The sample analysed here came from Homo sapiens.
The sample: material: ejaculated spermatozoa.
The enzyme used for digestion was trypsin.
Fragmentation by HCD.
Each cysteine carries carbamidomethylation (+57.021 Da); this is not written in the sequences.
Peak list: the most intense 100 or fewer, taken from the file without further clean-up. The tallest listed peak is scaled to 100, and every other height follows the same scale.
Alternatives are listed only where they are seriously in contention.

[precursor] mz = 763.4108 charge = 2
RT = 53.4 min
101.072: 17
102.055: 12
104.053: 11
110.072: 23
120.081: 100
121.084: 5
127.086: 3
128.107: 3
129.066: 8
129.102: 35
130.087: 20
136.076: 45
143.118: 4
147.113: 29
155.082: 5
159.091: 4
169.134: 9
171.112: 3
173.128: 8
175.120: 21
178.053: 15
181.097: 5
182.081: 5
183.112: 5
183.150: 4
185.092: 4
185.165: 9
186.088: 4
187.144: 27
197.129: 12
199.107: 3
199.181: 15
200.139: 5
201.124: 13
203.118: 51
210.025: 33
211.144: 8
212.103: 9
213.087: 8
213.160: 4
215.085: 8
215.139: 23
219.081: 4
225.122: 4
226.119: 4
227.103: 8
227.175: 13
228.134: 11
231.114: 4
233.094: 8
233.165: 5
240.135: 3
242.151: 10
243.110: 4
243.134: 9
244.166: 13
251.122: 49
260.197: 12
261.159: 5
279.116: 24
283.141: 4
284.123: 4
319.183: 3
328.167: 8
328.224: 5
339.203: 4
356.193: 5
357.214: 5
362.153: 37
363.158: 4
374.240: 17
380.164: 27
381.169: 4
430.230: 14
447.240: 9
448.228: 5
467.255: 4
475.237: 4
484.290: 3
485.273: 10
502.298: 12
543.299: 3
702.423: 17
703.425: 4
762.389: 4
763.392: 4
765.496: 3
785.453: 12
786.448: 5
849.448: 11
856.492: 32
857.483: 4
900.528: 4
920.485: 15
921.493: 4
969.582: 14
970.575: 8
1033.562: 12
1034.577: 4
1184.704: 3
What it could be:
  FMTLLAM[Oxidation]SLQNLK | near certain, 99%
Elemental formula: C68H116N16O19S2 | Theoretical neutral mass: 1524.8044 Da | Mass error: +1.7 ppm | Matched intensity: 44% | Bond coverage: 9 of 12 | Species: Homo sapiens | Order not shown by the fragments: F1-M2, M7-L9
Assigned peaks:
101.072,imm Q
104.053,imm M
120.081,imm F
121.084,imm F isotope
129.102,y1-H2O+
130.087,y1-NH3+
147.113,y1+
251.122,a2+
260.197,y2+
279.116,b2+
328.224,TLL internal
356.193,LQN internal
357.214,y3-NH3+
362.153,b3-H2O+
363.158,b3-H2O+ isotope
374.240,y3+
380.164,b3+
381.169,b3+ isotope
475.237,b4-H2O+
484.290,y4-H2O+
485.273,y4-NH3+
502.298,y4+
785.453,y7-CH4SO+
849.448,y7+
856.492,y8-CH4SO+
920.485,y8+
921.493,y8+ isotope
1033.562,y9+